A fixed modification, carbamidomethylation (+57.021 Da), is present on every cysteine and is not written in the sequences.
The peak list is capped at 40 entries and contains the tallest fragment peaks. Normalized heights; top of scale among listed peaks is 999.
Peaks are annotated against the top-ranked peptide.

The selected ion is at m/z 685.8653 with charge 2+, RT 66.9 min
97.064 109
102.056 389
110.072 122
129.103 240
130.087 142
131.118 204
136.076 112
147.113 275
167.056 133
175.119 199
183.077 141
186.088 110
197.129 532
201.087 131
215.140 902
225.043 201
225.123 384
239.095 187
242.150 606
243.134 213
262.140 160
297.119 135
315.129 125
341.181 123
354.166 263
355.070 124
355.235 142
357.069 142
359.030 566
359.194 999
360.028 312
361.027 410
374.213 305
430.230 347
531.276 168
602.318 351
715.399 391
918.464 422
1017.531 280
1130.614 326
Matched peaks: y1 +K 147.113, y2 +D 262.140, y3 +P 359.194, y4 +A 430.230, y5 +T 531.276, y6 +A 602.318, y7 +L 715.399, b2 +EL 243.134, y1-H2O 129.103, y1-NH3 130.087, y3-H2O 341.181, b2-H2O 225.123, b3-H2O 354.166, a1 102.056, a2 215.140, internal-EA-H2O 183.077, internal-AN 186.088, internal-EA 201.087, internal-EAN-H2O 297.119, internal-EAN 315.129
Call: ELEANVLATAPDK, probability 99%
Mods: none
Precursor mass error: +5.2 ppm
Bonds covered: 8 of 12
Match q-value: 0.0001
Protein's organism: Homo sapiens
Order not shown by the fragments: E1-L2, E3-V6

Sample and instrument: The specimen is from Homo sapiens. Recorded for this sample: treatment: bait: dsDNA with 8-oxo-riboG. Digest: trypsin. How were the spectra acquired? On Q Exactive, using HCD.